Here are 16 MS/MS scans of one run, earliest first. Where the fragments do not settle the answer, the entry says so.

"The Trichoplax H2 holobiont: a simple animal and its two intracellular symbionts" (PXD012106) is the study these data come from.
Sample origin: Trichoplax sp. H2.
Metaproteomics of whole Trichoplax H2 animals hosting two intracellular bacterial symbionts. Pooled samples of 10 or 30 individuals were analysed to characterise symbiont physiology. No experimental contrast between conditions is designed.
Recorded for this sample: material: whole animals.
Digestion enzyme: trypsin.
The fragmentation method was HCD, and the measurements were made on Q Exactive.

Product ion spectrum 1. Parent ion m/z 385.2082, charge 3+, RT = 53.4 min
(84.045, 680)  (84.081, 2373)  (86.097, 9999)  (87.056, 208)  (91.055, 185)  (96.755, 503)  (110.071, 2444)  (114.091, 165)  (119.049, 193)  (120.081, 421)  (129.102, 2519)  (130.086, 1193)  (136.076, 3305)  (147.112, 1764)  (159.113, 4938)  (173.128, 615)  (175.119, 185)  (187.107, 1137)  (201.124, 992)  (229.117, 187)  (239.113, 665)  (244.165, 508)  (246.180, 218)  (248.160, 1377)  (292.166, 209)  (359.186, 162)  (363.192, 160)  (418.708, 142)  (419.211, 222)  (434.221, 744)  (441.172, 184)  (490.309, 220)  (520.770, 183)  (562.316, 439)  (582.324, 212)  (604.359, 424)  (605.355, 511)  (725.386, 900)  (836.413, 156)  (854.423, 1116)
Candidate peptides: {"ISVEYKGETK": "99%"}
Modified residues: none | Mass error: +0.1 ppm | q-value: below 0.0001 | Residues whose order the peaks leave open: G7-E8
Interpreted peaks: 84.045 immonium E-H2O, 84.081 immonium K-NH3, 86.097 immonium L/I, 129.102 y_1-H2O, 130.086 y_1-NH3, 136.076 immonium Y, 147.112 y_1, 159.113 SV-CO internal, 173.128 a_2, 187.107 SV internal, 201.124 b_2, 229.117 VE internal, 248.160 y_2, 292.166 YK internal, 359.186 y_3-H2O, 363.192 y_6++, 418.708 y_7-H2O++, 419.211 y_7-NH3++, 434.221 y_4, 520.770 y_9++, 562.316 y_5, 725.386 y_6, 836.413 y_7-H2O, 854.423 y_7

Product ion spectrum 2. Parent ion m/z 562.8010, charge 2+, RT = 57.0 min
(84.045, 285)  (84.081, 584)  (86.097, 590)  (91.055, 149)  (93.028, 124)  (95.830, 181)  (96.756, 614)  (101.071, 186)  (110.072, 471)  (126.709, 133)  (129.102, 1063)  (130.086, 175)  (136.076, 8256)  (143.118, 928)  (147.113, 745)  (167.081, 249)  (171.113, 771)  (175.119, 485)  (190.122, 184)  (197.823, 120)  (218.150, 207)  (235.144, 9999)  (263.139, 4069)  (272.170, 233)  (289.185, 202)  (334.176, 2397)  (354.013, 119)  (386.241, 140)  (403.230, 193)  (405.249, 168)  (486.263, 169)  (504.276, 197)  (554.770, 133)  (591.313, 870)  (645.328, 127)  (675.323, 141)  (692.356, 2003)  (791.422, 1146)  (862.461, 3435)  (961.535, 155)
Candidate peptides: {"YVAVTSTNAAK": "99%"}
Modified residues: none | Mass error: +0.1 ppm | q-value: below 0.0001 | Residues whose order the peaks leave open: none
Interpreted peaks: 84.081 immonium K-NH3, 129.102 y_1-H2O, 130.086 y_1-NH3, 136.076 immonium Y, 143.118 VA-CO internal, 147.113 y_1, 171.113 VA internal, 218.150 y_2, 235.144 a_2, 263.139 b_2, 289.185 y_3, 334.176 b_3, 403.230 y_4, 486.263 y_5-H2O, 504.276 y_5, 591.313 y_6, 692.356 y_7, 791.422 y_8, 862.461 y_9, 961.535 y_10

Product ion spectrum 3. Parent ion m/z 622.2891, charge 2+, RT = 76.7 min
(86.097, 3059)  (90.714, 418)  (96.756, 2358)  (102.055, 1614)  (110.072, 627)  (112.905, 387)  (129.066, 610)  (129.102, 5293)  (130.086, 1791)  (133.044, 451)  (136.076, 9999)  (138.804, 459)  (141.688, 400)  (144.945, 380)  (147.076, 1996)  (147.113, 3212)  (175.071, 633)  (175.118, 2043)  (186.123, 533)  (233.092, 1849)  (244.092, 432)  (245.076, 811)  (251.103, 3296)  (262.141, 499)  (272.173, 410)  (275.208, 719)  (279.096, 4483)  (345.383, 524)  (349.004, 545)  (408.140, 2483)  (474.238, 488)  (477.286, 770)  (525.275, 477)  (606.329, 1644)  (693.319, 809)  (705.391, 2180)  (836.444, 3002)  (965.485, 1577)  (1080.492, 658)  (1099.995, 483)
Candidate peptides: {"YDEMVEAMKK": "99%"}
Modified residues: none | Mass error: +1.0 ppm | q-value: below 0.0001 | Residues whose order the peaks leave open: A7-M8
Interpreted peaks: 102.055 immonium E, 129.102 y_1-H2O, 130.086 y_1-NH3, 136.076 immonium Y, 147.113 y_1, 245.076 DE internal, 251.103 a_2, 275.208 y_2, 279.096 b_2, 408.140 b_3, 474.238 y_8-H2O++, 477.286 y_4, 606.329 y_5, 705.391 y_6, 836.444 y_7, 965.485 y_8, 1080.492 y_9

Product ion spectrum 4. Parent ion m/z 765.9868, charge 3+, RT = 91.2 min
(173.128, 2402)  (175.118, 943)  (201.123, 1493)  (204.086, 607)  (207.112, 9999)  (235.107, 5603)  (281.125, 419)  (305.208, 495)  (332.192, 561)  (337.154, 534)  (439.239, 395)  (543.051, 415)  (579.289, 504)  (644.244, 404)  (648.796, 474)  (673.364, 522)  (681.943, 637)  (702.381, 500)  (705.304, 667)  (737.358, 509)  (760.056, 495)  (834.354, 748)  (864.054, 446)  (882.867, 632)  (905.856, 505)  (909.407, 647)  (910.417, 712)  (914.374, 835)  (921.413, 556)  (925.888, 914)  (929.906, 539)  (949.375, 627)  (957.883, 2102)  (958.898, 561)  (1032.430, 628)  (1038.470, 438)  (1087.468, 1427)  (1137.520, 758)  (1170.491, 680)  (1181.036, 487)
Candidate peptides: {"AYFSC(cam)TSAHTC(cam)TGDGTAM(ox)VSR": "90%"}
Modified residues: carbamidomethylation on C5, carbamidomethylation on C11 and oxidation on M18 | Mass error: +1.4 ppm | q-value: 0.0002 | Residues whose order the peaks leave open: A1-Y2, T6-T10, C11-T12, G13-D14, G15-T16, A17-S20
Interpreted peaks: 175.118 y_1, 207.112 a_2, 235.107 b_2, 579.289 y_5, 673.364 y_7-CH4SO, 737.358 y_7, 834.354 y_16++, 905.856 y_17-NH3++, 909.407 y_9, 910.417 y_9 iso1, 914.374 y_17++, 925.888 y_18-CH4SO++, 949.375 y_18-NH3++, 957.883 y_18++, 1170.491 y_11

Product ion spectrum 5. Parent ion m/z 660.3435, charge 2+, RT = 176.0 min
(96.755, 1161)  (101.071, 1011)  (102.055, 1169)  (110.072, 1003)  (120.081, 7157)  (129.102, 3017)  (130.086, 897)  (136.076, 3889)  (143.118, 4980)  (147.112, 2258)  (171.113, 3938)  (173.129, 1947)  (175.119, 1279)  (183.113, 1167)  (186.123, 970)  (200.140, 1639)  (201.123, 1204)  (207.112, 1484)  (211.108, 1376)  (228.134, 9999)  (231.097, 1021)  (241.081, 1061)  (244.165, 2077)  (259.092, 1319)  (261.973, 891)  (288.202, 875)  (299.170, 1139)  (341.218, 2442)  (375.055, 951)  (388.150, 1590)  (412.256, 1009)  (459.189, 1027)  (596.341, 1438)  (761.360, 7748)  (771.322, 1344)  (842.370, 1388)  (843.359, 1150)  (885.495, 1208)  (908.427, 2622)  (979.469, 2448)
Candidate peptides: {"LNIAFPATGC(cam)QK": "99%"}
Modified residues: carbamidomethylation on C10 | Mass error: +1.6 ppm | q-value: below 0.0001 | Residues whose order the peaks leave open: L1-N2, P6-Q11
Interpreted peaks: 101.071 immonium Q, 120.081 immonium F, 129.102 y_1-H2O, 130.086 y_1-NH3, 147.112 y_1, 200.140 a_2, 211.108 b_2-NH3, 228.134 b_2, 299.170 NIA internal, 341.218 b_3, 412.256 b_4, 761.360 y_7, 908.427 y_8, 979.469 y_9

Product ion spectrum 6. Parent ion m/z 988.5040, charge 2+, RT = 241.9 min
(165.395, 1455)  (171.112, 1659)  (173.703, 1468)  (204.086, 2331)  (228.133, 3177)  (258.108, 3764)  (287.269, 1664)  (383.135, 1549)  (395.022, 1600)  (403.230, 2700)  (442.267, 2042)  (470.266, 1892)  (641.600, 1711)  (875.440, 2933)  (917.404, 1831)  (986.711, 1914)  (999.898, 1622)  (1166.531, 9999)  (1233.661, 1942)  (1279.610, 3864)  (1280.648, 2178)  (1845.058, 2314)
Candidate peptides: {"INPTTGLIDYDQLEANAK": "60%", "other": "40%"}
Interpreted peaks: 228.133 b_2, 403.230 y_4, 1166.531 y_10, 1279.610 y_11

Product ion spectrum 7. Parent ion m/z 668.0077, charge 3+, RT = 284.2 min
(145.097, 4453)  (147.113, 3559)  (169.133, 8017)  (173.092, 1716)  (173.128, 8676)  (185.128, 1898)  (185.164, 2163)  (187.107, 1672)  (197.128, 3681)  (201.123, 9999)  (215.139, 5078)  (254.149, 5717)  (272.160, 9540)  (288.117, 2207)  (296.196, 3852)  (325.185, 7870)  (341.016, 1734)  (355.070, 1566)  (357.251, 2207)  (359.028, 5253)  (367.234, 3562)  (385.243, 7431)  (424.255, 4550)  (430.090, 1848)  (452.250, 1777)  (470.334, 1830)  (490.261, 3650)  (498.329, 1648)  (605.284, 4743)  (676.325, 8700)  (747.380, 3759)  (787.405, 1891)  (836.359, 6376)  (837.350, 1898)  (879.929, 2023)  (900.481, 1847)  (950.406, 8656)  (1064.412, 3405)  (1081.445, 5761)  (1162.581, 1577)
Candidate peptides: {"ISLALPVGAVMNC(cam)ADNTGAK": "98%"}
Modified residues: carbamidomethylation on C13 | Mass error: -0.5 ppm | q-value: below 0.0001 | Residues whose order the peaks leave open: I1-S2, L3-A4, P6-V10, N16-A19
Interpreted peaks: 147.113 y_1, 169.133 PV-CO internal, 173.128 a_2, 185.128 LA internal, 197.128 PV internal, 201.123 b_2, 254.149 PVG internal, 272.160 SLA internal, 296.196 b_3-H2O, 325.185 PVGA internal, 357.251 a_4, 367.234 b_4-H2O, 385.243 b_4, 424.255 PVGAV internal, 470.334 a_5, 490.261 y_5, 498.329 b_5, 605.284 y_6, 676.325 y_7, 836.359 y_8, 950.406 y_9, 1064.412 y_10-NH3, 1081.445 y_10

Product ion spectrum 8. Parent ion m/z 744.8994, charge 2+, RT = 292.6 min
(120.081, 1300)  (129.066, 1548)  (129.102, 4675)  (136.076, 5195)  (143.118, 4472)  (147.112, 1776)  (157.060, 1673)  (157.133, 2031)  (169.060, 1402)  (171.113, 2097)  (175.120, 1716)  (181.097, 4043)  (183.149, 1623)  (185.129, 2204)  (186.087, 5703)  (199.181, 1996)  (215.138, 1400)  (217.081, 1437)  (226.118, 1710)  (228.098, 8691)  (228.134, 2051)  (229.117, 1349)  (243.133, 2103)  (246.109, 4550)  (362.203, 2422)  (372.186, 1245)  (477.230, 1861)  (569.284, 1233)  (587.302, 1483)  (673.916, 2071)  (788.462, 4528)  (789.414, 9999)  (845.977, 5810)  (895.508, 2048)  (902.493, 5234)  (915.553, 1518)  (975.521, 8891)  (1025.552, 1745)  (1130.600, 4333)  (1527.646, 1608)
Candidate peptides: {"SSALDLLAQLDTNK": "99%"}
Modified residues: none | Mass error: +0.7 ppm | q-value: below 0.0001 | Residues whose order the peaks leave open: S1-A3, D5-L6, A8-L10, T12-N13
Interpreted peaks: 129.102 y_1-H2O, 147.112 y_1, 157.060 b_2-H2O, 228.098 b_3-H2O, 246.109 b_3, 362.203 y_3, 477.230 y_4, 587.302 b_6, 789.414 y_7, 902.493 y_8, 1130.600 y_10

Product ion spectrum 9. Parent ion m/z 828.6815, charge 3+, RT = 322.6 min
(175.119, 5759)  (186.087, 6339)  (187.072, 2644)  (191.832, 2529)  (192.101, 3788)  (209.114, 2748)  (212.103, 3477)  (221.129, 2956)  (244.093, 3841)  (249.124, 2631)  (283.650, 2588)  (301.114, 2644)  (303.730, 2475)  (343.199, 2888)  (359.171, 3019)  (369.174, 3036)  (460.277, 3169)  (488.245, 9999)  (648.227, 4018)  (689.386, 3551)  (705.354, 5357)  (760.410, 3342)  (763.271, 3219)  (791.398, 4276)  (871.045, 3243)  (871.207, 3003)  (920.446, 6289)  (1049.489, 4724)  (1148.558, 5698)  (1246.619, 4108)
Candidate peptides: {"NADM(ox)AEDMQQDAVEC(cam)ATQALEK": "60%", "NADMAEDM(ox)QQDAVEC(cam)ATQALEK": "30%"}
Too few site-determining ions to place the modification firmly.
Interpreted peaks, taking the likeliest candidate: 186.087 b_2, 301.114 b_3, 460.277 y_4, 648.227 b_6, 689.386 y_6, 760.410 y_7, 920.446 y_8, 1049.489 y_9, 1148.558 y_10

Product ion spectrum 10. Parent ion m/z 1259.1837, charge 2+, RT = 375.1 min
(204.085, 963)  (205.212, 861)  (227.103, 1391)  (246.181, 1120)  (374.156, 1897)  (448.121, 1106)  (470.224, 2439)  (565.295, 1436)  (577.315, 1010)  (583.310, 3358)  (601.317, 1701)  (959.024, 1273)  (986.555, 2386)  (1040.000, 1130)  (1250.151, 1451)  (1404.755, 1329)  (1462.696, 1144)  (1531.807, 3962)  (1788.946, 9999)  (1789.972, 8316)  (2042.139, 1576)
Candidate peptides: {"VETGTIKPGMVVTFAPVNVTTEVK": "90%"}
Modified residues: none | Mass error: -1.3 ppm | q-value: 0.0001 | Residues whose order the peaks leave open: V1-I6, P8-V11, V12-A15, P16-V19, T20-E22, V23-K24
Interpreted peaks: 246.181 y_2, 470.224 b_5-H2O, 577.315 y_5, 583.310 b_6-H2O, 601.317 b_6, 959.024 y_18++, 986.555 y_9, 1404.755 y_13, 1531.807 b_15, 1788.946 y_17

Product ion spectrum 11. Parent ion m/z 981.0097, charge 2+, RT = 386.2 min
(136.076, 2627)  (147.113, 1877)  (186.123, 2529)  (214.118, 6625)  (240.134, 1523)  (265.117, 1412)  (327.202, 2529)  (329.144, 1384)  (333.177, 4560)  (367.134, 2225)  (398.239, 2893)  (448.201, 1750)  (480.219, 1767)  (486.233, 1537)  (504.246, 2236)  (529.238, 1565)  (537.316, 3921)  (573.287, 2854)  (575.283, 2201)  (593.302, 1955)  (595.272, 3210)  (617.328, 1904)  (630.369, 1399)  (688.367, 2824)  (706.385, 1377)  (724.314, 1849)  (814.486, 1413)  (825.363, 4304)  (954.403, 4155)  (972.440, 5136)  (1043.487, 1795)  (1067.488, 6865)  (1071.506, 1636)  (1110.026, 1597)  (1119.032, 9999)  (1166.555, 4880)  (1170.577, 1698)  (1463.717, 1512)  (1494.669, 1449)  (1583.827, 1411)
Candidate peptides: {"DNHLLANFDLTGIPPAPR": "60%", "other": "40%"}
Interpreted peaks: 367.134 b_3, 480.219 b_4, 537.316 y_5, 575.283 b_5-H2O, 593.302 b_5
Probable co-eluting peptide: GTVTYIAPPGNYTINDVVLETEFDGEK, 3+, precursor 981.48. Ions: 147.113 y_1, 333.177 y_3, 448.201 y_4, 595.272 y_5, 724.314 y_6, 825.363 y_7, 954.403 y_8, 1067.488 y_9, 1166.555 y_10

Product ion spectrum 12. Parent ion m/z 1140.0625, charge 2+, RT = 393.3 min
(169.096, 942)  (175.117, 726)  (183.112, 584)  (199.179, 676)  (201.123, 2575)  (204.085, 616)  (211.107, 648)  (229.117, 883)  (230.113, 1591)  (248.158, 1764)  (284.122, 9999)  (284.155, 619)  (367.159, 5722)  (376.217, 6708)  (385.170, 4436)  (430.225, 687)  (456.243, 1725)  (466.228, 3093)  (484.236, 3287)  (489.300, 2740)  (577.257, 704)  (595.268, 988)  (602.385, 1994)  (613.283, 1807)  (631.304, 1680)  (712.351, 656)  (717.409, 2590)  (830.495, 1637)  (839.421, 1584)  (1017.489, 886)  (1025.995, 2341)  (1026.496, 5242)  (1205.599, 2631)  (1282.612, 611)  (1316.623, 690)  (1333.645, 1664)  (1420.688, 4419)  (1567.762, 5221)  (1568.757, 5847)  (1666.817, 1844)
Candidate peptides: {"EVPADTVFSQDEMIDIIGATK": "99%"}
Modified residues: none | Mass error: +2.9 ppm | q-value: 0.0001 | Residues whose order the peaks leave open: E1-V2, P3-T6, D11-M13, G18-A19, T20-K21
Interpreted peaks: 169.096 PA internal, 201.123 a_2, 211.107 b_2-H2O, 229.117 b_2, 230.113 GAT internal, 248.158 y_2, 284.122 PAD internal, 376.217 y_4, 385.170 PADT internal, 484.236 PADTV internal, 489.300 y_5, 595.268 b_6-H2O, 602.385 y_6, 613.283 b_6, 631.304 PADTVF internal, 712.351 b_7, 717.409 y_7, 830.495 y_8, 1017.489 y_19-NH3++, 1025.995 y_19++, 1026.496 y_19++ iso1, 1205.599 y_11, 1316.623 y_12-NH3, 1333.645 y_12, 1420.688 y_13, 1567.762 y_14, 1568.757 y_14 iso1, 1666.817 y_15

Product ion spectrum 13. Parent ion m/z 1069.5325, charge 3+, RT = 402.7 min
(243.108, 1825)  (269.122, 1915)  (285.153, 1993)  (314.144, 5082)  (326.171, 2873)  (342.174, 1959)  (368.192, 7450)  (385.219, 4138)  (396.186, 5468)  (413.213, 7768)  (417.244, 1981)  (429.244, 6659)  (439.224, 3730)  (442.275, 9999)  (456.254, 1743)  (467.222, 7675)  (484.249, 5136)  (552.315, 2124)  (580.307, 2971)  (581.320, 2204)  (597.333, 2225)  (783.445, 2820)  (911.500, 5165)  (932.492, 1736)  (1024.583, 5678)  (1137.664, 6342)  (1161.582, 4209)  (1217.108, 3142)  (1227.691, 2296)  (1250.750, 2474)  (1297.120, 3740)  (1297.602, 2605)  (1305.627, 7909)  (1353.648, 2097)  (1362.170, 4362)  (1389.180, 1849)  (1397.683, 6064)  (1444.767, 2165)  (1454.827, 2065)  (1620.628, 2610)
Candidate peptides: {"AGANVAIC(cam)QWGFDDEANHLLLQNNLPAVR": "90%"}
Modified residues: carbamidomethylation on C8 | Mass error: +0.9 ppm | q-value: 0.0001 | Residues whose order the peaks leave open: A1-N4, C8-Q9, W10-H18, N23-L25, P26-R29
Interpreted peaks: 243.108 QN internal, 285.153 ANV internal, 314.144 b_4, 342.174 NNL internal, 385.219 a_5, 396.186 b_5-NH3, 413.213 b_5, 439.224 NNLP internal, 442.275 y_4, 456.254 y_8++, 467.222 b_6-NH3, 484.249 b_6, 580.307 b_7-NH3, 597.333 b_7, 783.445 y_7, 911.500 y_8, 1024.583 y_9, 1137.664 y_10, 1161.582 y_20++, 1250.750 y_11, 1297.120 y_22-NH3++, 1305.627 y_22++, 1353.648 y_23-NH3++, 1362.170 y_23++, 1389.180 y_24-NH3++, 1397.683 y_24++

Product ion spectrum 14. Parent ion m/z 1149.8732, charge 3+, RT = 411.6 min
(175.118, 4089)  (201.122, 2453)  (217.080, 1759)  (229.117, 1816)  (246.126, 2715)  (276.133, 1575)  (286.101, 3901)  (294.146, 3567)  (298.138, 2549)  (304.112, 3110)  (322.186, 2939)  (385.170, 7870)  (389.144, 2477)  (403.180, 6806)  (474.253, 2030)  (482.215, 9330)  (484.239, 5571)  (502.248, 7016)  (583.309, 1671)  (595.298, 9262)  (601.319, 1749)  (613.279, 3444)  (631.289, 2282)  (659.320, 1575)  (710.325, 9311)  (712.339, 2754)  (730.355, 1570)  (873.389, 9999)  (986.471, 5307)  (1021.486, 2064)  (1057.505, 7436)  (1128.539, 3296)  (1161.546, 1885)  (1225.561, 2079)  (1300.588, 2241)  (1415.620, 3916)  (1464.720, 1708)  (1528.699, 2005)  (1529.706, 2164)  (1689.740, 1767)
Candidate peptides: {"FRC(cam)PEALFQPAFLGMESAGIHETTYNSVM(ox)K": "60%", "other": "40%"}
Interpreted peaks: 294.146 y_2, 502.248 b_8-H2O++, 613.279 y_10++, 659.320 b_11++, 1021.486 b_8, 1128.539 parent-CH4SO+++, 1161.546 y_10-CH4SO, 1225.561 y_10, 1464.720 b_12

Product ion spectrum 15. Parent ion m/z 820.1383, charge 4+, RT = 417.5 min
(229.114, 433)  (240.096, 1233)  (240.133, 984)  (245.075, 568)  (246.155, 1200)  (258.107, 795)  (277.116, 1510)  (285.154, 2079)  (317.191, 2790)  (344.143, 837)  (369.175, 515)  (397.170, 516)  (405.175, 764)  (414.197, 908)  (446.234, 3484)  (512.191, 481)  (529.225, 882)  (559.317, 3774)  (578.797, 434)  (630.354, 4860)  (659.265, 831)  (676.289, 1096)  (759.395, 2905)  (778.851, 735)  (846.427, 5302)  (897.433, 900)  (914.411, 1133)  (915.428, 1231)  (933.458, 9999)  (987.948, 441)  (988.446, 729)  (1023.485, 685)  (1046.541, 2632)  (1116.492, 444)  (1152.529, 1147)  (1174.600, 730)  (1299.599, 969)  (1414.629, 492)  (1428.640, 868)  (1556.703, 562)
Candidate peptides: {"ANVEDFPTC(cam)IHLVSDEFEQLSSEALEAAR": "99%"}
Modified residues: carbamidomethylation on C9 | Mass error: -0.1 ppm | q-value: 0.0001 | Residues whose order the peaks leave open: A1-V3, P7-E16, A28-R29
Interpreted peaks: 240.096 EQ-H2O internal, 245.075 ED internal, 246.155 y_2, 258.107 EQ internal, 277.116 EF internal, 285.154 b_3, 317.191 y_3, 344.143 VED internal, 397.170 b_4-NH3, 405.175 FEQ internal, 414.197 b_4, 446.234 y_4, 512.191 b_5-NH3, 529.225 b_5, 559.317 y_5, 578.797 y_11-H2O++, 630.354 y_6, 659.265 b_6-NH3, 676.289 b_6, 759.395 y_7, 846.427 y_8, 914.411 b_16++, 933.458 y_9, 987.948 b_17++, 988.446 b_17++ iso1, 1046.541 y_10, 1116.492 b_19++, 1174.600 y_11

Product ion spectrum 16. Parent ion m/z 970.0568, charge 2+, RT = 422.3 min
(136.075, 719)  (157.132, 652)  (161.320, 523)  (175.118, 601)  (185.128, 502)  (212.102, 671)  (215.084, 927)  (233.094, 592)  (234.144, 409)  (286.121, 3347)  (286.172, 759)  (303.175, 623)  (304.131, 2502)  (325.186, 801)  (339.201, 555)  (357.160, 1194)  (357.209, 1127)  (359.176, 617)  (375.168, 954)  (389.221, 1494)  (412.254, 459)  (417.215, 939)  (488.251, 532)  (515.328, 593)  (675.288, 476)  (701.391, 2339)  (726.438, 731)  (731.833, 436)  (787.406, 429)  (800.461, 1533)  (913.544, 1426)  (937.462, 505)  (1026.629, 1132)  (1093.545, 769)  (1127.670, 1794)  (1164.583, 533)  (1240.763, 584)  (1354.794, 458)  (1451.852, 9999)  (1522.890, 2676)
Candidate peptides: {"MTAIAPNLTLLVGELVGAR": "99%"}
Modified residues: none | Mass error: +0.9 ppm | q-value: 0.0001 | Residues whose order the peaks leave open: M1-T2, G13-E14, L15-V16, G17-A18
Interpreted peaks: 157.132 AI-CO internal, 175.118 y_1, 185.128 AI internal, 212.102 PN internal, 215.084 b_2-H2O, 233.094 b_2, 286.121 b_3-H2O, 303.175 y_3, 304.131 b_3, 325.186 PNL internal, 357.209 TAIA internal, 389.221 a_4, 417.215 b_4, 488.251 b_5, 515.328 y_5, 701.391 y_7, 800.461 y_8, 913.544 y_9, 1026.629 y_10, 1127.670 y_11, 1240.763 y_12, 1354.794 y_13, 1451.852 y_14, 1522.890 y_15